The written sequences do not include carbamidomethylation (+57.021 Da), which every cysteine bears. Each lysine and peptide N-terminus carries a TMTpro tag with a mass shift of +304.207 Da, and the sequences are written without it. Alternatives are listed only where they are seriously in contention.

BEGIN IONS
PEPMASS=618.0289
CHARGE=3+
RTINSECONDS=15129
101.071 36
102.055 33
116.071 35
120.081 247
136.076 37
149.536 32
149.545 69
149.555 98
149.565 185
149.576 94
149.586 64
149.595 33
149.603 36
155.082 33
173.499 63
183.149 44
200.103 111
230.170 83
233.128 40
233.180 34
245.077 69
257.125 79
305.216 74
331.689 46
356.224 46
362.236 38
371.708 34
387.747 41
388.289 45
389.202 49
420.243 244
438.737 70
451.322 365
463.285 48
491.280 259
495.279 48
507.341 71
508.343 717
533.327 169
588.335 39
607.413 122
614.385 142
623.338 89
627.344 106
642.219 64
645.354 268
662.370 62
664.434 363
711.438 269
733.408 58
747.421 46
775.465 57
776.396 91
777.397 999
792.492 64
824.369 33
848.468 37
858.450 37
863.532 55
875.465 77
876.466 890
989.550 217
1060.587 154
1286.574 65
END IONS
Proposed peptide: N[+0.9840]IEDVIAQGVGK, almost certain, 99%
PTMs: deamidation on N1
Elemental formula: C69[13C]14H140N16[15N]4O26
Mass error: +2.7 ppm
Stretches of unproven order: none
Assignments:
- immonium Q, 101.071
- immonium E, 102.055
- AQ internal, 200.103
- ED internal, 245.077
- AQG internal, 257.125
- tag ion, 305.216
- b1, 420.243
- y1, 451.322
- y2, 508.343
- b2, 533.327
- y3, 607.413
- b3, 662.370
- y4, 664.434
- y5-17, 775.465
- b4, 777.397
- y5, 792.492
- a5, 848.468
- b5-18, 858.450
- y6, 863.532
- b5, 876.466
- b6, 989.550
- b7, 1060.587

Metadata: The sample material stems from Mus musculus. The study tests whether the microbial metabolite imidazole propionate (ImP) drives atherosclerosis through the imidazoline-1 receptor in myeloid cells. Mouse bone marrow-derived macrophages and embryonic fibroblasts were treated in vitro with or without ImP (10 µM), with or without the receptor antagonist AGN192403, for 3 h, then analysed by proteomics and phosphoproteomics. The proteins had been digested by trypsin. For these measurements the instrument was Orbitrap Fusion and fragmentation was done by HCD.